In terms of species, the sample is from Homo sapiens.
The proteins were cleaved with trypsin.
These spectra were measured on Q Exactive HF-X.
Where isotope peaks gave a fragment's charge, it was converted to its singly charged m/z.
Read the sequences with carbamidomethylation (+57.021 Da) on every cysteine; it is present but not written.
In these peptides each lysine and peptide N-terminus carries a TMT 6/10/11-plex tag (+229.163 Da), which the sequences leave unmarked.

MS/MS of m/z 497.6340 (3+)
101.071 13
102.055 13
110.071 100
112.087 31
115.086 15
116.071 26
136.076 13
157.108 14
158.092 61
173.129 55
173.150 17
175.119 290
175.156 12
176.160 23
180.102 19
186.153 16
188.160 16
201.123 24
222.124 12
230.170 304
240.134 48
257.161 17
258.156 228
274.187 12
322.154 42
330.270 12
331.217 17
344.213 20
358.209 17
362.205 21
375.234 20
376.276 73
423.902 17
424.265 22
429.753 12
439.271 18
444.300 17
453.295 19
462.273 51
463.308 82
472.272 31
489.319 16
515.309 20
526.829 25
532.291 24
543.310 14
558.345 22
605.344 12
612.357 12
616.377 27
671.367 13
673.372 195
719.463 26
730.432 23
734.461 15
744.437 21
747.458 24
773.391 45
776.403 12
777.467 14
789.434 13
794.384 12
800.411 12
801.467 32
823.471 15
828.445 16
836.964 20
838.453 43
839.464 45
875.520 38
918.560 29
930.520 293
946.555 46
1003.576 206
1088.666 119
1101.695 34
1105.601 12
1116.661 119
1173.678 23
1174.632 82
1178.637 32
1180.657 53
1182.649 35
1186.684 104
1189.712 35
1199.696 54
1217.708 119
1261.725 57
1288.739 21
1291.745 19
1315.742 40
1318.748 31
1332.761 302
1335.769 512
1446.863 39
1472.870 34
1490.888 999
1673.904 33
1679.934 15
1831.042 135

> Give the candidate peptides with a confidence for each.
#1 CKQAGITVR: 0.99

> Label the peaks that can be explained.
- Q immonium, 101.07
- R-17 immonium, 112.09
- y1-18, 157.11
- y1-17, 158.09
- y1, 175.12
- intact tag, 230.17
- y2-17, 257.16
- y2, 274.19
- y3-17, 358.21
- a1, 362.21
- y3, 375.23
- b3-17(2+), 429.75
- y6, 616.38
- a2, 719.46
- b2-17, 730.43
- y7, 744.44
- b2, 747.46
- b3, 875.52
- a4, 918.56
- b4, 946.56
- b5, 1003.58
- a6, 1088.67
- y8, 1101.70
- b6, 1116.66
- a7, 1189.71
- b7-18, 1199.70
- b7, 1217.71
- parent, 1490.89

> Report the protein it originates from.
Plasma membrane calcium-transporting ATPase 4 (ATP2B4, P23634), residues 685 to 693.

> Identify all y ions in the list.
y1, y2, y3, y6, y7 and y8.